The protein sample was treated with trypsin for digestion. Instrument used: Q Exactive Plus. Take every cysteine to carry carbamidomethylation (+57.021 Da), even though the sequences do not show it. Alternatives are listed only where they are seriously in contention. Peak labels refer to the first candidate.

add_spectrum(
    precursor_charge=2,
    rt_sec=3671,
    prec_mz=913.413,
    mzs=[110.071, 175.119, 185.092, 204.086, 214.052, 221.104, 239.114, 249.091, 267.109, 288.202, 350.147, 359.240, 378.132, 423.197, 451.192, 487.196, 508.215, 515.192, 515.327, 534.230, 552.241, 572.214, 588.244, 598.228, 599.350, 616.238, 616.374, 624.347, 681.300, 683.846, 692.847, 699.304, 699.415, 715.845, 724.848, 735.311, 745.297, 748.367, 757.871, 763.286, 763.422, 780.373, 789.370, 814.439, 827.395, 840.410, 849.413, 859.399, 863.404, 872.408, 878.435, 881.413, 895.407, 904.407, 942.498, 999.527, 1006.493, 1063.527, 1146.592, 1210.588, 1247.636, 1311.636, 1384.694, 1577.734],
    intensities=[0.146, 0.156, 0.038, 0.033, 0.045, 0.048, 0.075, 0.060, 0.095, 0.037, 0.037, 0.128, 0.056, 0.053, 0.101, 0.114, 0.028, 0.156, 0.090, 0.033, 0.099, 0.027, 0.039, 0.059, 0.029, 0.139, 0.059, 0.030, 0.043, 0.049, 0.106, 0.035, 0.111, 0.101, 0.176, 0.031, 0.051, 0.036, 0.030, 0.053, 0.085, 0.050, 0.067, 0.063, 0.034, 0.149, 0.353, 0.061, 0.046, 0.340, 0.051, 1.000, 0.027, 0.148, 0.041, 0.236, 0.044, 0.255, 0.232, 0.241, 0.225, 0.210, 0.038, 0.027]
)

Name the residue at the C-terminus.
Arginine, R.

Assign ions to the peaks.
ion	m/z
y1	175.119
y2	288.202
y3	359.240
y5	515.327
y6	616.374
y8	878.435
y9	1006.493
y10	1063.527
y11	1210.588
y12	1311.636
y13^2+	724.848
y14	1577.734
y14^2+	789.370
b2	249.091
b3	378.132
b4	515.192
b5	616.238
y6-NH3	599.350
y7-CH4SO	699.415
y8-CH4SO	814.439
y9-CH4SO	942.498
y10-CH4SO	999.527
y11-CH4SO	1146.592
y12-CH4SO	1247.636
y13-CH4SO	1384.694
y13-CH4SO^2+	692.847
y13-H2O^2+	715.845
y14-H2O^2+	780.373
b2-CH4SO	185.092
b4-CH4SO	451.192
b5-CH4SO	552.241
b5-H2O	598.228
b6-CH4SO	699.304
b6-H2O	745.297
a4	487.196
a5	588.244
p-CH4SO^2+	881.413
p-H2O^2+	904.407
imm H	110.071

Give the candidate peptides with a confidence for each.
TM(+15.99)EHTFGQDM(+15.99)TGVALR
Estimated probability: 99%